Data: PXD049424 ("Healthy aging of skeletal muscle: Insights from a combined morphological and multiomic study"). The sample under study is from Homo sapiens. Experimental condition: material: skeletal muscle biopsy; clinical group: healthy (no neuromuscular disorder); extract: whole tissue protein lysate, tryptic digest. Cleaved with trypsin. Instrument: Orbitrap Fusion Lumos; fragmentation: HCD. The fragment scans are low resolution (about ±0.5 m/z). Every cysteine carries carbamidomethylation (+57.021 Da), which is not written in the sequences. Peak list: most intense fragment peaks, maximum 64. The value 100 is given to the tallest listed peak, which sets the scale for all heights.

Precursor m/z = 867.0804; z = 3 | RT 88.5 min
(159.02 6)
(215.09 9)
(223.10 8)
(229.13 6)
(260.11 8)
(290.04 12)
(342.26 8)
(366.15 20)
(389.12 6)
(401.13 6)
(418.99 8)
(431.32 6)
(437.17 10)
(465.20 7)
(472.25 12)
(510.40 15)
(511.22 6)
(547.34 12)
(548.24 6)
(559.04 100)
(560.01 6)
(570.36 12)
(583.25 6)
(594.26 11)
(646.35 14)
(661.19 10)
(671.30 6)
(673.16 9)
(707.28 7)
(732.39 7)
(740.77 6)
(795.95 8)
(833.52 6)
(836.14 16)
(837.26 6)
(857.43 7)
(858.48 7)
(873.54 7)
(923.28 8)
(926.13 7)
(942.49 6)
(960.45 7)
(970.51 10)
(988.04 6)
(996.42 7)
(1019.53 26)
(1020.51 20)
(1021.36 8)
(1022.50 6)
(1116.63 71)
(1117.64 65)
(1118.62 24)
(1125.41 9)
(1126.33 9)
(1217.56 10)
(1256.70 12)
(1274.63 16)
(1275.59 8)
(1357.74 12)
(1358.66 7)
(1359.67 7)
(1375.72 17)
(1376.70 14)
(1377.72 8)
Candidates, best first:
#1 YSDVELECEVTGTPPFEVTWLK (prob. 0.99)
Modified residues: only the fixed ones
Formula: C118H175N25O39S
Calculated monoisotopic mass: 2598.2200 Da
Error: -0.2 ppm
From protein: Titin (TTN, Q8WZ42)
Species: Homo sapiens
Observed mass: 2598.219 Da
Residues whose order the peaks leave open: Y1-D3, E7-C8, P15-E17, T19-W20, L21-K22
Matched peaks:
(159.02 6) (imm. W)
(215.09 9) (none)
(223.10 8) (a2)
(229.13 6) (none)
(260.11 8) (y2)
(290.04 12) (none)
(342.26 8) (none)
(366.15 20) (b3)
(389.12 6) (none)
(401.13 6) (none)
(418.99 8) (none)
(431.32 6) (none)
(437.17 10) (a4)
(465.20 7) (b4)
(472.25 12) (none)
(510.40 15) (y8^2)
(511.22 6) (none)
(547.34 12) (y4)
(548.24 6) (none)
(559.04 100) (y9^2)
(560.01 6) (none)
(570.36 12) (none)
(583.25 6) (none)
(594.26 11) (b5)
(646.35 14) (y5)
(661.19 10) (none)
(671.30 6) (none)
(673.16 9) (none)
(707.28 7) (b6)
(732.39 7) (none)
(740.77 6) (none)
(795.95 8) (none)
(833.52 6) (none)
(836.14 16) (none)
(837.26 6) (none)
(857.43 7) (none)
(858.48 7) (none)
(873.54 7) (y15-18^2)
(923.28 8) (none)
(926.13 7) (none)
(942.49 6) (none)
(960.45 7) (none)
(970.51 10) (none)
(988.04 6) (none)
(996.42 7) (b8)
(1019.53 26) (y8)
(1020.51 20) (y8 isotope)
(1021.36 8) (none)
(1022.50 6) (none)
(1116.63 71) (y9)
(1117.64 65) (none)
(1118.62 24) (none)
(1125.41 9) (b9)
(1126.33 9) (none)
(1217.56 10) (y10)
(1256.70 12) (none)
(1274.63 16) (y11)
(1275.59 8) (y11 isotope)
(1357.74 12) (y12-18)
(1358.66 7) (none)
(1359.67 7) (none)
(1375.72 17) (y12)
(1376.70 14) (y12 isotope)
(1377.72 8) (none)